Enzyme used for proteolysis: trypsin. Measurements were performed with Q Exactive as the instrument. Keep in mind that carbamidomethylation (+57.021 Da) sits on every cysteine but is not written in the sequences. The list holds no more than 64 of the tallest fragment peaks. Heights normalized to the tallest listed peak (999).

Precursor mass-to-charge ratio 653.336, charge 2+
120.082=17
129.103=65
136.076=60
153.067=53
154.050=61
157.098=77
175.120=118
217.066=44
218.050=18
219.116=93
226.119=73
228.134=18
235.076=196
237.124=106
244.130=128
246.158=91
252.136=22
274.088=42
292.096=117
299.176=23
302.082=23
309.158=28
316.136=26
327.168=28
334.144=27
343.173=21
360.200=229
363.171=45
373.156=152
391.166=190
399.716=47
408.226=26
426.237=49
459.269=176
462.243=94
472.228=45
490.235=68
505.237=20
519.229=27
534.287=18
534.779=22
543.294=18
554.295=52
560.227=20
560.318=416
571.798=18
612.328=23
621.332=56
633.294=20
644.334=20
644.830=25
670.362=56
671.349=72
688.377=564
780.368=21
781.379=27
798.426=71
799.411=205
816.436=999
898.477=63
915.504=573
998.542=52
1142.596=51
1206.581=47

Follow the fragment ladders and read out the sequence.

At charge 2+, a precursor m/z of 653.336 gives a neutral mass of 1304.657 Da.

y series, reading in from the C-terminus, initial value water plus a proton (19.018):
y1 175.120: +156.102 = R
y2 246.158: +71.038 = A
y3 360.200: +114.042 = N
y4 459.269: +99.069 = V
y5 560.318: +101.049 = T
y6 688.377: +128.059 = Q
y7 816.436: +128.059 = Q
y8 915.504: +99.068 = V
Subtracting the last y ion from MH+: 390.16 = an open gap

Starting from a proton (1.007), the b series reads from the N-terminus:
b ion 157.098: +156.091 = a gap that fits R, or G + V (order open)
b ion 244.130: +87.032 = S
b ion 391.166: +147.036 = M(+15.99)
b ion 490.235: +99.069 = V

That gives <gap 156.091>SM(ox)VQQTVNAR; these steps do not settle the rest.

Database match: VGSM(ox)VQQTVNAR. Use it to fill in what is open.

Gap 156.091 -> VG (156.090)
Its calculated mass is 1304.651 Da, and the precursor gives 1304.657.

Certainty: 0.99
Peak identities: [(129.10, "a2"), (157.10, "b2"), (175.12, "y1"), (217.07, "int SM(ox)-H2O"), (226.12, "b3-H2O"), (228.13, "int VQ"), (235.08, "int SM(ox)"), (244.13, "b3"), (246.16, "y2"), (274.09, "int GSM(ox)-H2O"), (292.10, "int GSM(ox)"), (316.14, "int SM(ox)V-H2O"), (327.17, "b4-CH4SO"), (334.14, "int SM(ox)V"), (343.17, "y3-NH3"), (360.20, "y3"), (363.17, "a4"), (373.16, "b4-H2O"), (391.17, "b4"), (399.72, "y7-H2O 2+"), (426.24, "b5-CH4SO"), (459.27, "y4"), (462.24, "a5"), (472.23, "b5-H2O"), (490.24, "b5"), (543.29, "y5-NH3"), (554.30, "b6-CH4SO"), (560.32, "y5"), (621.33, "parent-CH4SO 2+"), (644.33, "parent-H2O 2+"), (644.83, "parent-H2O 2+ isotope"), (670.36, "y6-H2O"), (671.35, "y6-NH3"), (688.38, "y6"), (798.43, "y7-H2O"), (799.41, "y7-NH3"), (816.44, "y7"), (898.48, "y8-NH3"), (915.50, "y8"), (998.54, "y9-CH4SO"), (1142.60, "y11-CH4SO")]